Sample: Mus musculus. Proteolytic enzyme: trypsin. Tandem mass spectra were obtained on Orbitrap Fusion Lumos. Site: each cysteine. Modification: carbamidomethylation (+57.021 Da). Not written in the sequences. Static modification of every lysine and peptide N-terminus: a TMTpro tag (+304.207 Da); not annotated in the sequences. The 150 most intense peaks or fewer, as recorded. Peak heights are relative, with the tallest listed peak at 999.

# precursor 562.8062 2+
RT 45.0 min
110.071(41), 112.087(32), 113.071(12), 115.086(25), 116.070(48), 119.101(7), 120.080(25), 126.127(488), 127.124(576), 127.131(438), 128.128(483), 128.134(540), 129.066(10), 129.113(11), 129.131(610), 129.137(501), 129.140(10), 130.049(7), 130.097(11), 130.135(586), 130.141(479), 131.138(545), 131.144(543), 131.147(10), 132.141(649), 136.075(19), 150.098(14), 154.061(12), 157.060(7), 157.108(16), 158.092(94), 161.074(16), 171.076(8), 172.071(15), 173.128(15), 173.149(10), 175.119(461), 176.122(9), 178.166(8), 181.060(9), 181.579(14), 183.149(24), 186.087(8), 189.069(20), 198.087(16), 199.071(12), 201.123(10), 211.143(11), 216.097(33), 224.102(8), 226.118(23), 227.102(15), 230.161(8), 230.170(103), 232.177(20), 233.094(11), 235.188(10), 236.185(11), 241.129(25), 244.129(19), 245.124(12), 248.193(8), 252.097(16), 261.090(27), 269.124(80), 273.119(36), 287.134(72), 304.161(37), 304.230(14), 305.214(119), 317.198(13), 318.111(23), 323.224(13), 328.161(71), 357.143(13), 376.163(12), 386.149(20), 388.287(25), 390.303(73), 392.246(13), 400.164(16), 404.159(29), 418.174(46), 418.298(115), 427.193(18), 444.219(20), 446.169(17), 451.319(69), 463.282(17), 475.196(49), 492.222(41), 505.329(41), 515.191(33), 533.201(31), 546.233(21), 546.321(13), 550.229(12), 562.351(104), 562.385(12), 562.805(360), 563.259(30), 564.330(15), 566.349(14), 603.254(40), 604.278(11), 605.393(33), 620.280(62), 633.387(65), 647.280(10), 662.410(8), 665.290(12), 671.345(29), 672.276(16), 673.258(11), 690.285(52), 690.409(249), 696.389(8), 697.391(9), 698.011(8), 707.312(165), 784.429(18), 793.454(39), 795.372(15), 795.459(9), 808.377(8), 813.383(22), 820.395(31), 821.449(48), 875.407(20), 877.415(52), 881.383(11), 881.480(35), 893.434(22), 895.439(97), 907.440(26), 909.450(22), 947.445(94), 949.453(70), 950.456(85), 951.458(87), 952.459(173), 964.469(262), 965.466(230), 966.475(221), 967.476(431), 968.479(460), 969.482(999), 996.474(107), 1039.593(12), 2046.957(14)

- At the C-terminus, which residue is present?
  R = arginine.

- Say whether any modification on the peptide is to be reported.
  No modification to report.

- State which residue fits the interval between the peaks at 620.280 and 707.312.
  The spacing comes out at 87.032. That corresponds to serine (S), residue mass 87.032.

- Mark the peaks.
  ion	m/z
y1	175.119
y2	304.161
y4	492.222
y6	620.280
y7	707.312
b1	418.298
b2	505.329
b4	633.387
b5	690.409
b6	821.449
y1-H2O	157.108
y1-NH3	158.092
y2-NH3	287.134
y3-NH3	418.174
y4-NH3	475.196
y5-NH3	546.233
y6-NH3	603.254
y7-NH3	690.285
a1	390.303
a4	605.393
a5	662.410
a6	793.454
prec^2	562.805
internal GAG	186.087
internal SGA-H2O	198.087
internal SGA	216.097
internal SGAG	273.119
internal GME	318.111
imm(R-NH3)	112.087
imm(R)	129.113
intact tag	305.214
reporter ion	126.127
reporter ion	127.124
reporter ion	127.131
reporter ion	128.128
reporter ion	128.134
reporter ion	129.131
reporter ion	129.137
reporter ion	129.140
reporter ion	130.135
reporter ion	130.141
reporter ion	131.138
reporter ion	131.144
reporter ion	131.147
reporter ion	132.141
y1+i	176.122

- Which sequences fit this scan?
  1) ISGAGMER [very strong]

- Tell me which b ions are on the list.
  b1, b2, b4, b5 and b6.

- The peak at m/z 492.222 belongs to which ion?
  mz=492.222; ion=y4; description=the last 4 residues (GMER), charge 1+

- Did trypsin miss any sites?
  No.

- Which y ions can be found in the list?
  y1, y2, y4, y6 and y7.